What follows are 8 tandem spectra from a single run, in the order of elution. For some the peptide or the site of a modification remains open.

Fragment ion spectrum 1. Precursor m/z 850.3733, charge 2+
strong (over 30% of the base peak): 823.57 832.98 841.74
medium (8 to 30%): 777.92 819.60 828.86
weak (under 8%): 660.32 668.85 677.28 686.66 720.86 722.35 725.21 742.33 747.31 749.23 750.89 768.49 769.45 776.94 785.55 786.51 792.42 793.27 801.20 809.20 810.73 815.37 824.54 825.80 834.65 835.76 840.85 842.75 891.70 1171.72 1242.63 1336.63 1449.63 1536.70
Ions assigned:
| m/z | ion |
|---|---|
| 750.89 | y13(2+) |
| 809.20 | b7 |
| 841.74 | parent-H2O(2+) |
| 1171.72 | y10 |
| 1242.63 | y11 |
| 1336.63 | b12-NH3 |
| 1449.63 | b13-NH3 |
| 1536.70 | b14-NH3 |
First choice: QAEEAEEQSNTNLSK with a sodium ion in place of a proton (+21.982 Da); the site is not settled (0.40); alternatively none of these (0.60)

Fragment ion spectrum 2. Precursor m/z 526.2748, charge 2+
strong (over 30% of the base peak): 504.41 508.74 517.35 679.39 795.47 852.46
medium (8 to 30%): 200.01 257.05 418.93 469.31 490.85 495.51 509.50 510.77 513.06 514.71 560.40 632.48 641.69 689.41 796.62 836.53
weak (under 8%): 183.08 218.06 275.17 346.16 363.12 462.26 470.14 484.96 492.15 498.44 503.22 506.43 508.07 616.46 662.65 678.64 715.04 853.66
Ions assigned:
| m/z | ion |
|---|---|
| 183.08 | b2-NH3 |
| 200.01 | b2 |
| 257.05 | y2-H2O |
| 275.17 | y2 |
| 363.12 | b3 |
| 490.85 | y8(2+) |
| 492.15 | b4 |
| 517.35 | parent-H2O(2+) |
| 560.40 | y5 |
| 689.41 | y6 |
| 852.46 | y7 |
First choice: AQYETIAAK[Carbamidomethyl] (0.45); alternatively AQYE[Carbamidomethyl]TIAAK (0.25); alternatively none of these (0.30)
Localization is not certain.

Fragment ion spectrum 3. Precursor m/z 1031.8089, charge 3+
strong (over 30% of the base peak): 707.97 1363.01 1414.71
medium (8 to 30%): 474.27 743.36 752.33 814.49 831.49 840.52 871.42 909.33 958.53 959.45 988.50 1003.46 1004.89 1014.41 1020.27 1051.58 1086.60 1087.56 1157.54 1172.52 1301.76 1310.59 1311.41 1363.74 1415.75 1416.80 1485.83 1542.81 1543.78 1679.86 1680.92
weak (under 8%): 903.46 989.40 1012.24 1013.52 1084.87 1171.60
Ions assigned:
| m/z | ion |
|---|---|
| 474.27 | y4 |
| 707.97 | y16(2+) |
| 743.36 | y17(2+) |
| 814.49 | y8 |
| 831.49 | b20-H2O(2+) |
| 840.52 | b20(2+) |
| 871.42 | y9 |
| 958.53 | y10 |
| 959.45 | y10+i |
| 1004.89 | b24(2+) or y24-H2O(2+) |
| 1014.41 | y24(2+) |
| 1086.60 | y12 |
| 1087.56 | y12+i |
| 1157.54 | y13 |
| 1301.76 | y15 |
| 1310.59 | b32(2+) |
| 1363.01 | y31(2+) |
| 1363.74 | b16-H2O |
| 1414.71 | y16 |
| 1415.75 | y16+i |
| 1485.83 | y17 |
| 1542.81 | y18 |
| 1679.86 | b20 |
| 1680.92 | b20+i |
First choice: GPSGAP[Oxidation]GP[Oxidation]DGNKGEAGAVGAP[Oxidation]GSAGASGP[Oxidation]GGLP[Oxidation]GER (0.30); alternatively none of these (0.70)

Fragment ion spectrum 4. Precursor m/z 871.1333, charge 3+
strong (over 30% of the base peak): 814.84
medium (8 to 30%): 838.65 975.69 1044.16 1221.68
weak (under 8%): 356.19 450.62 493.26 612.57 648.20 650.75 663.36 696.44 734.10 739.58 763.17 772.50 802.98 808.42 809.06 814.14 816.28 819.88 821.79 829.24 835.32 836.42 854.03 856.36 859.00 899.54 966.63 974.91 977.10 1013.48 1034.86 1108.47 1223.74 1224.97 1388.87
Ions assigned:
| m/z | ion |
|---|---|
| 648.20 | y11(2+) |
| 663.36 | b6 |
| 814.84 | y21(3+) |
| 899.54 | y7 |
| 974.91 | y17(2+) |
| 1223.74 | y10 |
First choice: VAPEEHPTLLTEAPLNPK[Carbamidomethyl]ANREK (0.25); alternatively VAPEEHPTLLTEAPLNPKANRE[Carbamidomethyl]K (0.10); alternatively none of these (0.65)
Localization is not certain.

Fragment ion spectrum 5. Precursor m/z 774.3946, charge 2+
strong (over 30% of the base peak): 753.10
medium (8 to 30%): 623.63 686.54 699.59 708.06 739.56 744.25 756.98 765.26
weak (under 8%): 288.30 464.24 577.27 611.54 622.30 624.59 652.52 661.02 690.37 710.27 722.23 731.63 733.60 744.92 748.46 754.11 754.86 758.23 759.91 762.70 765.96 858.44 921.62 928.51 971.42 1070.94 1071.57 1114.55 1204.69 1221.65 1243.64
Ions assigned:
| m/z | ion |
|---|---|
| 464.24 | b4 |
| 577.27 | b5 |
| 661.02 | y11(2+) |
| 690.37 | b6 |
| 708.06 | b12(2+) |
| 765.26 | parent-H2O(2+) |
| 858.44 | y7 |
| 928.51 | b8 |
| 971.42 | y8 |
| 1114.55 | b10 |
| 1221.65 | y10 |
| 1243.64 | b11 |
First choice: NLVHIITHGEEK[Carbamyl]D (0.90)

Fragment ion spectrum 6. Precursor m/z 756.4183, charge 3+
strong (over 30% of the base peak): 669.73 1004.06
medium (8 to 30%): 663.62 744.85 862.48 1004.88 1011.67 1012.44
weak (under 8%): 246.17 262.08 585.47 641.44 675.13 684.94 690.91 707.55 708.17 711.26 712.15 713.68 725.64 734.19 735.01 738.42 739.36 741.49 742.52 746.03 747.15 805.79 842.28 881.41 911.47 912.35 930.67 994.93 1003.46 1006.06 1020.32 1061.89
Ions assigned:
| m/z | ion |
|---|---|
| 246.17 | y2 |
| 262.08 | b2 |
| 585.47 | y5 |
| 663.62 | y18-H2O(3+) |
| 669.73 | y18(3+) |
| 741.49 | y13(2+) |
| 862.48 | y15(2+) |
| 911.47 | y16(2+) |
| 1004.06 | y18(2+) |
| 1011.67 | b18(2+) |
First choice: FNPSVLKD[Carbamidomethyl]SALSTHKPIEVK (0.15); alternatively FNPSVLKDSALSTH[Carbamidomethyl]KPIEVK (0.15); alternatively FNPSVLK[Carbamidomethyl]DSALSTHKPIEVK (0.05); alternatively FNPSVLKDSALSTHK[Carbamidomethyl]PIEVK (0.05); alternatively none of these (0.60)
Localization is not certain.

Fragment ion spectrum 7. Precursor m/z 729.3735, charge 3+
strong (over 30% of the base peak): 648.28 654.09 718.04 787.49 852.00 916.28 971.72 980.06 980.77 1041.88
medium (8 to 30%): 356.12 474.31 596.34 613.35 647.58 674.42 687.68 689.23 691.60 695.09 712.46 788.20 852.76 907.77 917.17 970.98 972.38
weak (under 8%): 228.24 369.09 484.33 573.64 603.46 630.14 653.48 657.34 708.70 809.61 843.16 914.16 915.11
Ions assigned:
| m/z | ion |
|---|---|
| 228.24 | b2 |
| 356.12 | b3 |
| 474.31 | y4 |
| 484.33 | b4 |
| 573.64 | y10(2+) |
| 596.34 | b5-NH3 |
| 603.46 | y5 |
| 613.35 | b5 |
| 630.14 | y11(2+) |
| 654.09 | y17(3+) |
| 657.34 | y6-NH3 |
| 674.42 | y6 |
| 687.68 | y12(2+) |
| 691.60 | b12-H2O(2+) or y18(3+) |
| 787.49 | y7 |
| 843.16 | y15-H2O(2+) |
| 852.00 | y15(2+) |
| 914.16 | b17(2+) |
| 916.28 | y16(2+) |
| 970.98 | y17-H2O(2+) |
| 980.06 | y17(2+) |
First choice: NLQQEISDLTEQIAEGGK[Carbamidomethyl]R (0.60); alternatively NLQQEISDLTEQIAE[Carbamidomethyl]GGKR (0.10); alternatively none of these (0.30)
Localization is not certain.

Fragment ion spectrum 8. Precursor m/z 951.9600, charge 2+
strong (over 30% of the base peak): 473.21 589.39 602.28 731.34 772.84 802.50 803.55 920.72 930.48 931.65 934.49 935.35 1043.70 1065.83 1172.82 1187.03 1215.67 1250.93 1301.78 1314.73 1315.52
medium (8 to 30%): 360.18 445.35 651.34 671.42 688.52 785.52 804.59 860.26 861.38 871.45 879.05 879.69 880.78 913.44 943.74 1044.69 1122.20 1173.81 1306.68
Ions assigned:
| m/z | ion |
|---|---|
| 360.18 | b3 |
| 445.35 | a4 |
| 473.21 | b4 |
| 589.39 | y5 |
| 602.28 | b5 |
| 651.34 | y11(2+) |
| 671.42 | y6-NH3 |
| 688.52 | y6 |
| 731.34 | b6 |
| 785.52 | y7-NH3 |
| 802.50 | y7 |
| 803.55 | y7+i |
| 860.26 | b7 |
| 879.05 | b15(2+) |
| 930.48 | y8 |
| 931.65 | y8+i |
| 1043.70 | y9 |
| 1044.69 | y9+i |
| 1172.82 | y10 |
| 1173.81 | y10+i |
| 1215.67 | b10 |
| 1301.78 | y11 |
| 1314.73 | b11 |
First choice: C[Pyro-carbamidomethyl]SELEEELKNVTNNLK (0.90)

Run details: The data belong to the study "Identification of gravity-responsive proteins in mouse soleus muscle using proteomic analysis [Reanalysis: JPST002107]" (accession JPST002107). Taxon: Mus musculus. Sample conditions: strain: C57BL/6J; material: soleus muscle; treatment: hypergravity. Enzyme: trypsin. Instrument for these spectra: LTQ Orbitrap Elite. Low-resolution MS/MS; allow 0.5 m/z on fragment masses.